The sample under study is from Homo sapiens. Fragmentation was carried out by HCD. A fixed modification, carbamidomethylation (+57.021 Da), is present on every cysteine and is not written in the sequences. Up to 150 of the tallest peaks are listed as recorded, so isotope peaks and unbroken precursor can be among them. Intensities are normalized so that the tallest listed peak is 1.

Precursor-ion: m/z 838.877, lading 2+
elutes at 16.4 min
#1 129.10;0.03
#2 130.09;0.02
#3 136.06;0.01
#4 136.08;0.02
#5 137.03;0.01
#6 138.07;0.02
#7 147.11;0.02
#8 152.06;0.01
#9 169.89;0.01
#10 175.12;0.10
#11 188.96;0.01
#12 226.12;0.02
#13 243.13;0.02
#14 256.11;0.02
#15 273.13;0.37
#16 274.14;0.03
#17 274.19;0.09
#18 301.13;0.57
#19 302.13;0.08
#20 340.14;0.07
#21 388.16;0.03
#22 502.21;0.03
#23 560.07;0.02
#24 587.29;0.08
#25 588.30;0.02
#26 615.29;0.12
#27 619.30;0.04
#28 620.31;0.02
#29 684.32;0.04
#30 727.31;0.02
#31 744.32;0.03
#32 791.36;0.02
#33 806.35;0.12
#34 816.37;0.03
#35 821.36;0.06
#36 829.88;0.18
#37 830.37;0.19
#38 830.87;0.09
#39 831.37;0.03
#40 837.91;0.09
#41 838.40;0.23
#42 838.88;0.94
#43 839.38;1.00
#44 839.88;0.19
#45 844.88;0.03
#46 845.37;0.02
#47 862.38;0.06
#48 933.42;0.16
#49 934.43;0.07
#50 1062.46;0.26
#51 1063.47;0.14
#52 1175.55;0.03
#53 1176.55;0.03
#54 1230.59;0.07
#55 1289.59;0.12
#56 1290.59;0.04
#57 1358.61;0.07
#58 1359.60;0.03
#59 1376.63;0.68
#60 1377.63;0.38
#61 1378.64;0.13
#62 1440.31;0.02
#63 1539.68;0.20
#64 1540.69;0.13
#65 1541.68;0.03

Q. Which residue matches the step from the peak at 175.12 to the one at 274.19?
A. A gap of 99.07 fits valine (V), residue mass 99.07.

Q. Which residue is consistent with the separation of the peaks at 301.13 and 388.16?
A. Here the gap is 87.03, a match for serine (S) with its residue mass of 87.03.

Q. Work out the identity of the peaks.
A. 175.12 -> y1 | 274.19 -> y2 | 619.30 -> y5 | 862.38 -> y7 | 933.42 -> y8 | 1062.46 -> y9 | 1175.55 -> y10 | 1289.59 -> y11 | 1376.63 -> y12 | 1539.68 -> y13 | 301.13 -> b2 | 388.16 -> b3 | 502.21 -> b4 | 615.29 -> b5 | 744.32 -> b6 | 1358.61 -> y12-H2O | 1359.60 -> y12-NH3 | 727.31 -> b6-NH3 | 273.13 -> a2 | 587.29 -> a5 | 829.88 -> p-H2O(2+) | 830.37 -> p-NH3(2+) | 838.88 -> p(2+) | 243.13 -> internal IE | 136.08 -> imm Y | 274.14 -> a2 M+1 | 302.13 -> b2 M+1 | 588.30 -> a5 M+1 | 620.31 -> y5 M+1 | 830.87 -> p-NH3(2+) M+1 | 831.37 -> p-NH3(2+) M+2 | 839.38 -> p(2+) M+1 | 839.88 -> p(2+) M+2 | 934.43 -> y8 M+1 | 1063.47 -> y9 M+1 | 1176.55 -> y10 M+1 | 1290.59 -> y11 M+1 | 1377.63 -> y12 M+1 | 1378.64 -> y12 M+2 | 1540.69 -> y13 M+1 | 1541.68 -> y13 M+2

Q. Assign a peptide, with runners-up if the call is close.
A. HYSNIEANESEEVR
Match confidence: secure

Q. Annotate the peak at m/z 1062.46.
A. The ion observed at m/z 1062.46 is y9. It represents the last 9 residues (EANESEEVR), charge 1+.

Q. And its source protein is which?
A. Calpain small subunit 1 (CAPNS1, P04632), residues 86 to 99.

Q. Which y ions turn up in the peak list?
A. y1, y2, y5, y7, y8, y9, y10, y11, y12 and y13.

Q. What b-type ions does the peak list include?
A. b2, b3, b4, b5 and b6.